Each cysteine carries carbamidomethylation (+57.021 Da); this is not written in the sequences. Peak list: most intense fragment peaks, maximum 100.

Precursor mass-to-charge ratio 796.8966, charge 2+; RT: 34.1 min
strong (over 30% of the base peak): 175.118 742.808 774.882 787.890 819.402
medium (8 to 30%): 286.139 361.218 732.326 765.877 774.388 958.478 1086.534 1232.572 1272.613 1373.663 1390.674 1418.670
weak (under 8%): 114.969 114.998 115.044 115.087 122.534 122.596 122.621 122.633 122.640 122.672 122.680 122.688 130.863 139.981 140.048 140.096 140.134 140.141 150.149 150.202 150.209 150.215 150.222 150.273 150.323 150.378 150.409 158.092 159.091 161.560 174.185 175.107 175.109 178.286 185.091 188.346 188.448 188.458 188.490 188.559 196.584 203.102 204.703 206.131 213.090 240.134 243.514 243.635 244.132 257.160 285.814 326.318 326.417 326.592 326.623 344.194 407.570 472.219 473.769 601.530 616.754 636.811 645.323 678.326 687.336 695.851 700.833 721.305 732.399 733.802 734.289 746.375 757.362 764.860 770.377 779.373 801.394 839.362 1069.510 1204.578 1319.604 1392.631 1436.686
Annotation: y1 +R at 175.12 | y3 +SV at 361.22 | y7 at 819.40 | y10(2+) +WQR at 645.32 | y11(2+) +T at 695.85 | y12(2+) +T at 746.38 | b2 +TT at 203.10 | b6 at 774.39 | b10 at 1232.57 | b11 +S at 1319.60 | b12 +V at 1418.67 | y1-NH3 at 158.09 | y2-NH3 at 257.16 | y3-NH3 at 344.19 | y7-H2O at 801.39 | y8-NH3 at 958.48 | y9-NH3 at 1086.53 | y10-NH3 at 1272.61 | y10-NH3(2+) at 636.81 | y11-NH3 at 1373.66 | y11-NH3(2+) at 687.34 | b2-H2O at 185.09 | b3-H2O at 286.14 | b4-H2O at 472.22 | b6-NH3 at 757.36 | b12-H2O(2+) at 700.83 | a2 at 175.11 | a10 at 1204.58 | a12 at 1390.67 | p-H2O(2+) at 787.89 | Imm-W at 159.09
Top hit: TTTWQRPTMESVR
Confidence: very high
Other candidates: none close
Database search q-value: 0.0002; Organism: Homo sapiens

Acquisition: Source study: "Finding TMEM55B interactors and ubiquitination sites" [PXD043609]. The sample was sourced from Homo sapiens. Recorded for this sample: strain: U2OS; material: cells; genotype: overexpression of TMEM55B-GFP; extract: GFP immunoprecipitation, gel bands. Cleaved with trypsin. Run on Orbitrap Fusion Lumos, fragmented with HCD.